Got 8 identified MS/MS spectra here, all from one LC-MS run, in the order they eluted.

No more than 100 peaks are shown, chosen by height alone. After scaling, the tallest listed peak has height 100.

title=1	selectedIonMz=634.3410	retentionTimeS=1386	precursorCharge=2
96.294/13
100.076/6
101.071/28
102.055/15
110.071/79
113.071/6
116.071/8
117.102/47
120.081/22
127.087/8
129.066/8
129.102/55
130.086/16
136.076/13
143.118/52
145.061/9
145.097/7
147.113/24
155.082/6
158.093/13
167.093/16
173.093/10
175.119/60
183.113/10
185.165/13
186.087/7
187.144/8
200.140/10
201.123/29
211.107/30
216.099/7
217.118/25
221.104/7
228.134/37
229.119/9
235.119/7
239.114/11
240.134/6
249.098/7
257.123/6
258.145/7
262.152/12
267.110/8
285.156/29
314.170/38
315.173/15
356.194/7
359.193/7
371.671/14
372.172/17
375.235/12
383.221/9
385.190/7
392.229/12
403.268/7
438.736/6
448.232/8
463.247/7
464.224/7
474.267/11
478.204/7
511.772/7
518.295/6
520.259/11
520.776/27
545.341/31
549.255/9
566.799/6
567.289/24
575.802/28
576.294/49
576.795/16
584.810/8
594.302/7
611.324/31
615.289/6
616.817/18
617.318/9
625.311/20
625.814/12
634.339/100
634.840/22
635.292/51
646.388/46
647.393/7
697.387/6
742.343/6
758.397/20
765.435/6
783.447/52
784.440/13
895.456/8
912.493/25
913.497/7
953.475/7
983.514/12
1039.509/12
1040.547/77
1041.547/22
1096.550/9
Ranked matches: {"VQGAEHTGLLSR": "99%"}
Annotated peaks: 101.071 imm. Q, 102.055 imm. E, 110.071 imm. H, 129.066 GA internal, 158.093 y1-NH3+, 175.119 y1+, 183.113 LS-H2O internal, 186.087 QG internal, 200.140 a2+, 201.123 LS internal, 211.107 b2-NH3+, 221.104 HT-H2O internal, 228.134 b2+, 239.114 HT internal, 249.098 EH-H2O internal, 257.123 QGA internal, 262.152 y2+, 267.110 EH internal, 285.156 b3+, 356.194 b4+, 375.235 y3+, 383.221 y7-H2O++, 392.229 y7++, 448.232 y8-NH3++, 511.772 y10-H2O++, 520.776 y10++, 545.341 y5+, 575.802 y11-H2O++, 576.294 y11-NH3++, 576.795 y11-NH3++ isotope, 584.810 y11++, 634.339 precursor++, 634.840 precursor++ isotope, 646.388 y6+, 647.393 y6+ isotope, 765.435 y7-H2O+, 783.447 y7+, 895.456 y8-NH3+, 912.493 y8+, 913.497 y8+ isotope, 983.514 y9+, 1040.547 y10+, 1041.547 y10+ isotope

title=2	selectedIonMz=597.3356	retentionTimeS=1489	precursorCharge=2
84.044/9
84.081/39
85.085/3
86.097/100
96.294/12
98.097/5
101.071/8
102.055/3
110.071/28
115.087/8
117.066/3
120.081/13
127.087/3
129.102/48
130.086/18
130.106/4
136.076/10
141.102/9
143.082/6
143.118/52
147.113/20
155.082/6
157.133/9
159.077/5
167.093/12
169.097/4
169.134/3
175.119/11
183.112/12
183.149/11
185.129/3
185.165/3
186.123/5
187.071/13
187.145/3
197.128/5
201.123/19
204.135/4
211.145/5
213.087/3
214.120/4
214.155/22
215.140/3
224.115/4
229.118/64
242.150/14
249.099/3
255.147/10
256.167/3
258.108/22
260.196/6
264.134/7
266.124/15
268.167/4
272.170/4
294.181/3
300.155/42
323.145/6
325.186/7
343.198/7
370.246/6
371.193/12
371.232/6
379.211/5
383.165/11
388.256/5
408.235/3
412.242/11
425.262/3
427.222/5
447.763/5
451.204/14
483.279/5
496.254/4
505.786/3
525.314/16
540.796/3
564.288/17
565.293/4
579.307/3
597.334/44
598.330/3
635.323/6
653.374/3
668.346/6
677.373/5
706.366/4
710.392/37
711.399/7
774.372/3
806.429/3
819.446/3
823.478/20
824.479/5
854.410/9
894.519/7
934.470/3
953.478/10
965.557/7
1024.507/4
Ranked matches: {"LDAALGQHQIK": "99%"}
Annotated peaks: 84.044 imm. Q-NH3, 84.081 imm. K-NH3, 85.085 imm. K-NH3 isotope, 86.097 imm. L/I, 101.071 imm. Q, 110.071 imm. H, 115.087 AA-CO internal, 129.102 y1-H2O+, 130.086 y1-NH3+, 130.106 y1-H2O+ isotope, 143.082 AA internal, 147.113 y1+, 157.133 AL-CO internal, 159.077 DA-CO internal, 185.129 AL internal, 187.071 DA internal, 201.123 a2+, 214.155 QI-CO internal, 229.118 b2+, 242.150 QI internal, 256.167 AAL internal, 258.108 DAA internal, 260.196 y2+, 266.124 QH internal, 300.155 b3+, 323.145 GQH internal, 343.198 a4+, 370.246 y3-H2O+, 371.193 b4+, 371.232 y3-NH3+, 379.211 HQI internal, 388.256 y3+, 412.242 y7++, 447.763 y8++, 451.204 GQHQ internal, 483.279 y9++, 525.314 y4+, 540.796 y10++, 597.334 precursor++, 653.374 y5+, 710.392 y6+, 711.399 y6+ isotope, 823.478 y7+, 824.479 y7+ isotope, 894.519 y8+, 934.470 b9+, 965.557 y9+

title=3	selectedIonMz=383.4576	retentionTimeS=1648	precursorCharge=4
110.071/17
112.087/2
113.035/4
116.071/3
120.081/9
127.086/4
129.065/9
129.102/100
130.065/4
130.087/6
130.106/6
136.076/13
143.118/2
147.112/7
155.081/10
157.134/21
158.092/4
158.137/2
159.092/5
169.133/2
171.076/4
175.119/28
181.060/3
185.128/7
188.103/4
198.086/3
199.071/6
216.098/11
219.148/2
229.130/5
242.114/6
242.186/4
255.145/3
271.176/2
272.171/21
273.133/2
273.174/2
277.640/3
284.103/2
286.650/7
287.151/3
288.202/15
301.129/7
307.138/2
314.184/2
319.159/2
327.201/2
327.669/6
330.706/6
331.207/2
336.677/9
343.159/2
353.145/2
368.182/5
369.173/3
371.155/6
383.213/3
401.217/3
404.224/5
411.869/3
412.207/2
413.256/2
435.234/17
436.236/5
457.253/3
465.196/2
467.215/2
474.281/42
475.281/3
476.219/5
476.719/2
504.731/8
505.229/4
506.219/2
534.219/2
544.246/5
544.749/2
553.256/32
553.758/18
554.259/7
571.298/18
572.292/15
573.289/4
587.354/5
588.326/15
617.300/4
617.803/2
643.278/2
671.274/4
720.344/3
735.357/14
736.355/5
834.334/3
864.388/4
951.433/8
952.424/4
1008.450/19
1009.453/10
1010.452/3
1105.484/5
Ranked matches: {"LALKPGSEYHYPR": "99%"}
Annotated peaks: 110.071 imm. H, 112.087 imm. R-NH3, 136.076 imm. Y, 157.134 a2+, 158.092 y1-NH3+, 158.137 a2+ isotope, 175.119 y1+, 185.128 b2+, 242.114 PGS internal, 255.145 y2-NH3+, 272.171 y2+, 273.174 y2+ isotope, 286.650 y4++, 287.151 y4++ isotope, 368.182 y5++, 369.173 y9+++, 371.155 PGSE internal, 411.869 y10+++, 412.207 y10+++ isotope, 435.234 y3+, 436.236 y3+ isotope, 467.215 y7-H2O++, 476.219 y7++, 476.719 y7++ isotope, 504.731 y8++, 505.229 y8++ isotope, 534.219 PGSEY internal, 544.246 y9-H2O++, 544.749 y9-H2O++ isotope, 553.256 y9++, 553.758 y9++ isotope, 554.259 y9++ 2nd isotope, 572.292 y4+, 617.300 y10++, 617.803 y10++ isotope, 671.274 PGSEYH internal, 735.357 y5+, 736.355 y5+ isotope, 951.433 y7+, 1008.450 y8+, 1009.453 y8+ isotope, 1010.452 y8+ 2nd isotope

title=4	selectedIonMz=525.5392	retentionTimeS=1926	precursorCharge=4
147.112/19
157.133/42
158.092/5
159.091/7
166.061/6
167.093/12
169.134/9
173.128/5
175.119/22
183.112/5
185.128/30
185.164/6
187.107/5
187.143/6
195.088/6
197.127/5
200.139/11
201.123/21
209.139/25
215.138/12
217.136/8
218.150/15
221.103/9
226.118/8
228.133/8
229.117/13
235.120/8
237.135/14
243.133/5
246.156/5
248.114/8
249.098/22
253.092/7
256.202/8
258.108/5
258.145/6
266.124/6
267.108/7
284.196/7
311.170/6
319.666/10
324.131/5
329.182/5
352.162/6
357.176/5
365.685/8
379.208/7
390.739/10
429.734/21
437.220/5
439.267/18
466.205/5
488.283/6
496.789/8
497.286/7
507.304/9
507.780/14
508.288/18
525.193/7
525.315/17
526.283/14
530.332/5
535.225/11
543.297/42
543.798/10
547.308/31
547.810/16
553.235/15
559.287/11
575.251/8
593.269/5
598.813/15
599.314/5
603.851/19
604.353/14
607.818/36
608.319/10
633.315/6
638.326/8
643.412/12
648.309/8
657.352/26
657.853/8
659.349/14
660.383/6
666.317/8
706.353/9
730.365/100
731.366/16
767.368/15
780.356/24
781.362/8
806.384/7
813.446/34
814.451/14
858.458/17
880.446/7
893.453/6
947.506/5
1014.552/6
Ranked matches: {"VDHGGSINILTSHRPSPLAK": "99%"}
Annotated peaks: 147.112 y1+, 187.107 a2+, 200.139 y2-H2O+, 201.123 y2-NH3+, 218.150 y2+, 352.162 b3+, 466.205 b5+, 496.789 y9++, 535.225 b6-H2O+, 547.308 y10++, 547.810 y10++ isotope, 553.235 b6+, 603.851 y11++, 604.353 y11++ isotope, 638.326 a7+, 648.309 b7-H2O+, 660.383 y12++, 666.317 b7+, 780.356 b8+, 781.362 b8+ isotope, 893.453 b9+

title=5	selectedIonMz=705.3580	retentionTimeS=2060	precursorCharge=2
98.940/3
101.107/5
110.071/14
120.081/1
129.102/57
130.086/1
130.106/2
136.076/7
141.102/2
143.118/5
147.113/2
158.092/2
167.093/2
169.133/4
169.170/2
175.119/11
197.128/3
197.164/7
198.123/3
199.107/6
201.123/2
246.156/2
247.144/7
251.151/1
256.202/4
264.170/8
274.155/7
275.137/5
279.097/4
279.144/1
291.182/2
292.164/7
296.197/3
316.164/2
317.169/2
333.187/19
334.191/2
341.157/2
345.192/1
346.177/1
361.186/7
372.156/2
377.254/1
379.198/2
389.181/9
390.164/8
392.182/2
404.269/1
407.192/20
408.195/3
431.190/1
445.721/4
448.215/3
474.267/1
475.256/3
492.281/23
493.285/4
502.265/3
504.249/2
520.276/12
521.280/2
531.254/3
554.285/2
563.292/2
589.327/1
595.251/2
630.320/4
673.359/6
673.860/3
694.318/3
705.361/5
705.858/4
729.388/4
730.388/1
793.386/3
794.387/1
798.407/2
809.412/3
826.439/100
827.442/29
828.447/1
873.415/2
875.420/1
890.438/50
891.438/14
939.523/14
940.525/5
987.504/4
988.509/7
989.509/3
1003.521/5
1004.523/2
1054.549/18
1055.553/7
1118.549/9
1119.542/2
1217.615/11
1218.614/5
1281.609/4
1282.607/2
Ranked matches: {"KYDIPVVM[Oxidation]DSAR": "99%"}
Annotated peaks: 101.107 a1+, 136.076 imm. Y, 158.092 y1-NH3+, 175.119 y1+, 246.156 y2+, 264.170 a2+, 274.155 b2-H2O+, 275.137 b2-NH3+, 292.164 b2+, 296.197 PVV internal, 316.164 y3-NH3+, 333.187 y3+, 334.191 y3+ isotope, 346.177 VVM[Oxidation] internal, 379.198 a3+, 389.181 b3-H2O+, 390.164 b3-NH3+, 392.182 YDI internal, 407.192 b3+, 408.195 b3+ isotope, 431.190 y4-NH3+, 445.721 y8++, 448.215 y4+, 492.281 a4+, 493.285 a4+ isotope, 502.265 y9++, 520.276 b4+, 521.280 b4+ isotope, 531.254 y5-CH4SO+, 595.251 y5+, 630.320 y6-CH4SO+, 673.359 precursor-CH4SO++, 673.860 precursor-CH4SO++ isotope, 694.318 y6+, 705.361 precursor++, 705.858 precursor++ isotope, 729.388 y7-CH4SO+, 730.388 y7-CH4SO+ isotope, 793.386 y7+, 794.387 y7+ isotope, 826.439 y8-CH4SO+, 827.442 y8-CH4SO+ isotope, 828.447 y8-CH4SO+ 2nd isotope, 873.415 y8-NH3+, 890.438 y8+, 891.438 y8+ isotope, 939.523 y9-CH4SO+, 940.525 y9-CH4SO+ isotope, 1003.521 y9+, 1004.523 y9+ isotope, 1054.549 y10-CH4SO+, 1055.553 y10-CH4SO+ isotope, 1118.549 y10+, 1217.615 y11-CH4SO+, 1218.614 y11-CH4SO+ isotope, 1281.609 y11+, 1282.607 y11+ isotope

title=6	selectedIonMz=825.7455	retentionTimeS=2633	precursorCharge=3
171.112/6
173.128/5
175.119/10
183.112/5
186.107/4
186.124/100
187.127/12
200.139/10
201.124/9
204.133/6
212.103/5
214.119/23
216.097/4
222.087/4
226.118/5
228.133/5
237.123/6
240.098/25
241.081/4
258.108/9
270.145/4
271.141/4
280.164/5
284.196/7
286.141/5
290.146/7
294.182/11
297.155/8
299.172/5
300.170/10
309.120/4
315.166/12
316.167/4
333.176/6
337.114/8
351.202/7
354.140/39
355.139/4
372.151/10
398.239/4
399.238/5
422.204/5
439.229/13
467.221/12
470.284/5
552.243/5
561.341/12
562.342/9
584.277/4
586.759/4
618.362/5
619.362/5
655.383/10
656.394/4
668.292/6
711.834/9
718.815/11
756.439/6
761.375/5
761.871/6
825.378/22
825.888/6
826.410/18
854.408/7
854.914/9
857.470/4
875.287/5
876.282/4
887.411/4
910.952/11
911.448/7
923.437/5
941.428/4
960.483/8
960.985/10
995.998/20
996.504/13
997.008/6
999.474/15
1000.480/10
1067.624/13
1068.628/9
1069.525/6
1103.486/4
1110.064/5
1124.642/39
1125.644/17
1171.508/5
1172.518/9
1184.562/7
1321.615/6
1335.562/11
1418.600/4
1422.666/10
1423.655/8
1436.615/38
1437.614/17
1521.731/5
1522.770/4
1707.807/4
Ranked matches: {"EQNIAVLWVTHDKDEINHADK": "99%"}
Annotated peaks: 240.098 b2-H2O+, 241.081 b2-NH3+, 258.108 b2+, 284.196 IAV internal, 299.172 NIA internal, 315.166 y3-H2O+, 316.167 y3-H2O+ isotope, 333.176 y3+, 354.140 b3-H2O+, 372.151 b3+, 398.239 NIAV internal, 399.238 VLW internal, 467.221 b4-H2O+, 584.277 y5+, 711.834 y12++, 761.375 y13++, 761.871 y13++ isotope, 854.408 y14++, 854.914 y14++ isotope, 910.952 y15++, 911.448 y15++ isotope, 941.428 y8+, 960.483 y16++, 960.985 y16++ isotope, 995.998 y17++, 996.504 y17++ isotope, 997.008 y17++ 2nd isotope, 1069.525 y9+, 1184.562 y10+, 1321.615 y11+, 1422.666 y12+, 1521.731 y13+, 1707.807 y14+

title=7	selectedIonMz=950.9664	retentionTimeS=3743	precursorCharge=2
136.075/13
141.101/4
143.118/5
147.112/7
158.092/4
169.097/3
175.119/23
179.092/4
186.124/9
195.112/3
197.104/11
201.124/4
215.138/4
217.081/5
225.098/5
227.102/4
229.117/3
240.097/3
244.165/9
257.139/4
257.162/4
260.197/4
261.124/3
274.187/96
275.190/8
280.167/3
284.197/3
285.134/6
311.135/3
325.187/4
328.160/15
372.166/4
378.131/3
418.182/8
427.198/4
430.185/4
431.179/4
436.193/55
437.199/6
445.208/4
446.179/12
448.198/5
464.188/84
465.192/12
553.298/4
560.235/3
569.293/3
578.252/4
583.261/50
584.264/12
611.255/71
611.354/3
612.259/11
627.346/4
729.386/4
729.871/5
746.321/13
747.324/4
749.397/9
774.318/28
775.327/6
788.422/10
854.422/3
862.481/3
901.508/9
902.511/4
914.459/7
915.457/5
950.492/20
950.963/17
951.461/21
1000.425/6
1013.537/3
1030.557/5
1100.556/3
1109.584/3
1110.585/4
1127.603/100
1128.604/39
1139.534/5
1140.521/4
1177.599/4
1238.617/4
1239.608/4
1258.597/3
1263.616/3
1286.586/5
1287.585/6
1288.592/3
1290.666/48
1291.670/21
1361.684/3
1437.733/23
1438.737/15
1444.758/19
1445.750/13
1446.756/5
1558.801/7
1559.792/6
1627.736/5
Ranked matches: {"[Gln->pyro-Glu]-QQSHFYPEITQIGDVR": "99%"}
Annotated peaks: 136.075 imm. Y, 158.092 y1-NH3+, 175.119 y1+, 197.104 SH-CO internal, 215.138 IT internal, 225.098 SH internal, 227.102 PE internal, 240.097 b2+, 257.139 HF-CO internal, 257.162 y2-NH3+, 261.124 YP internal, 274.187 y2+, 275.190 y2+ isotope, 285.134 HF internal, 372.166 SHF internal, 436.193 a4+, 437.199 a4+ isotope, 446.179 b4-H2O+, 448.198 HFY internal, 464.188 b4+, 465.192 b4+ isotope, 569.293 PEITQ internal, 583.261 a5+, 584.264 a5+ isotope, 611.255 b5+, 612.259 b5+ isotope, 746.321 a6+, 747.324 a6+ isotope, 774.318 b6+, 775.327 b6+ isotope, 788.422 y7+, 901.508 y8+, 902.511 y8+ isotope, 950.963 precursor++, 951.461 precursor++ isotope, 1030.557 y9+, 1109.584 y10-H2O+, 1110.585 y10-NH3+, 1127.603 y10+, 1128.604 y10+ isotope, 1290.666 y11+, 1291.670 y11+ isotope, 1437.733 y12+, 1438.737 y12+ isotope, 1627.736 b14+

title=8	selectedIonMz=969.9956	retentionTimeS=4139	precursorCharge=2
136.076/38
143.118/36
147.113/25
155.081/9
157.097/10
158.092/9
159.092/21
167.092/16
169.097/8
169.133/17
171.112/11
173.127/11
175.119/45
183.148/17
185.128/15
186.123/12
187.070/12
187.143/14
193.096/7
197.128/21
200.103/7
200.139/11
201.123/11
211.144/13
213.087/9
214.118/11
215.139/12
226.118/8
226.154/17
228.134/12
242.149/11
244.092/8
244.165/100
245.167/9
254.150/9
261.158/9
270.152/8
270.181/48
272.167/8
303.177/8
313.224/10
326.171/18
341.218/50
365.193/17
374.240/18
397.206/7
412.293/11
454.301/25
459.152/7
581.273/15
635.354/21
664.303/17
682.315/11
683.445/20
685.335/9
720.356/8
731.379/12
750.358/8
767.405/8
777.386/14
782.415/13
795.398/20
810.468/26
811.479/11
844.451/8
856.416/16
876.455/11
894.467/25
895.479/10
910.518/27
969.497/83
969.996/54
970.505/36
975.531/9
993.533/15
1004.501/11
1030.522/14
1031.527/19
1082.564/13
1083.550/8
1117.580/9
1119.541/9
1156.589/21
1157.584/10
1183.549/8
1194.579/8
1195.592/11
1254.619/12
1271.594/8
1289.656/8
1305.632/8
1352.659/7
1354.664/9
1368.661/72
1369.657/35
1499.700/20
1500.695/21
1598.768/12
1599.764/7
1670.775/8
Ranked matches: {"GVLAVMPDMDKFPYTVR": "99%"}
Annotated peaks: 136.076 imm. Y, 157.097 b2+, 158.092 y1-NH3+, 175.119 y1+, 270.181 b3+, 313.224 a4+, 341.218 b4+, 459.152 PDMD internal, 635.354 y5+, 750.358 y12++, 782.415 y6+, 910.518 y7+, 969.996 precursor++, 970.505 precursor++ isotope, 1156.589 y9+, 1157.584 y9+ isotope, 1271.594 y10+, 1368.661 y11+, 1369.657 y11+ isotope, 1499.700 y12+, 1500.695 y12+ isotope, 1598.768 y13+, 1599.764 y13+ isotope

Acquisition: The sample is from Escherichia coli. Cleaved with trypsin. Data were collected with HCD fragmentation on Q Exactive.